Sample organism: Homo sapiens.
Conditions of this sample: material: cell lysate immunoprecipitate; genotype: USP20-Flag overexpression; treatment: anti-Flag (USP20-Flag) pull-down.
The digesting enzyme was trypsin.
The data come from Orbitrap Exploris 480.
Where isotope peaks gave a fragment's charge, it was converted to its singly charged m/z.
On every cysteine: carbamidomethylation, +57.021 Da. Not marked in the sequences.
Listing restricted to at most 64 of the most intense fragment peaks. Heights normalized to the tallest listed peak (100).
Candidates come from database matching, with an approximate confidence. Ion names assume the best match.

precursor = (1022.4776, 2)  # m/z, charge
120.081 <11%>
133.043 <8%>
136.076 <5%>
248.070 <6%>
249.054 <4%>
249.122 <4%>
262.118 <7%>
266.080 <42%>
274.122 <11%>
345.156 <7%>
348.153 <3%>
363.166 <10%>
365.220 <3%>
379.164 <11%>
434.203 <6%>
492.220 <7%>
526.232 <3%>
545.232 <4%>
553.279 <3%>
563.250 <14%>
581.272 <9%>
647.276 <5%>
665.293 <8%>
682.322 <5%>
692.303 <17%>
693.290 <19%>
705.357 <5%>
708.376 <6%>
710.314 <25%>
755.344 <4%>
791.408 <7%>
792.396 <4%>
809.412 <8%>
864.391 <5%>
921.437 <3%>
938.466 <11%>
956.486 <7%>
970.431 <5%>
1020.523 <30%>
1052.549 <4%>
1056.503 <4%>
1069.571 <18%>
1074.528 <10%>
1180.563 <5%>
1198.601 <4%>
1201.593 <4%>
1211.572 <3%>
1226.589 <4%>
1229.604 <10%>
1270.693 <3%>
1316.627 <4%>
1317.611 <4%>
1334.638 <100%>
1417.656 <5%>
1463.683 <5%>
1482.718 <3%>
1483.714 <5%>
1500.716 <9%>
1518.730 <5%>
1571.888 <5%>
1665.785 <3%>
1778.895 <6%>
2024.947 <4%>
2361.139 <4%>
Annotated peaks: 266.08 (y2 +CS), 379.16 (y3 +L), 526.23 (y4 +F), 755.34 (y6 +QT), 970.43 (y8 +TN), 1180.56 (y10 +PI), 1334.64 (y12 +PG), 1463.68 (y13 +E), 262.12 (b2 +FN), 363.17 (b3 +T), 581.27 (b5 +FA), 710.31 (b6 +E), 864.39 (b8 +PG), 1074.53 (b10 +PI), 1417.66 (b13 +TNQ), 1518.73 (b14 +T), 1665.79 (b15 +F), 1778.90 (b16 +L), 248.07 (y2-H2O), 1316.63 (y12-H2O), 1317.61 (y12-NH3), 345.16 (b3-H2O), 492.22 (b4-H2O), 692.30 (b6-H2O), 693.29 (b6-NH3), 1056.50 (b10-H2O), 1500.72 (b14-H2O), 553.28 (a5), 682.32 (a6), 249.12 (TF internal), 274.12 (LC internal), 348.15 (FAE internal), 365.22 (PGPI internal), 434.20 (NTFA internal), 120.08 (Imm-F), 133.04 (Imm-C(cam))
Proposed sequence: FNTFAEPGPITNQTFLCS
Posterior probability: 99%
Explained intensity: 67%
Bond coverage: 11 of 17
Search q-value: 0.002
Protein's organism: Homo sapiens
Observed mass: 2042.941 Da
Cleavage: one end was not made by the enzyme
Order taken from the database: F1-N2, F4-A5, P7-G8, P9-I10, T11-N12, C17-S18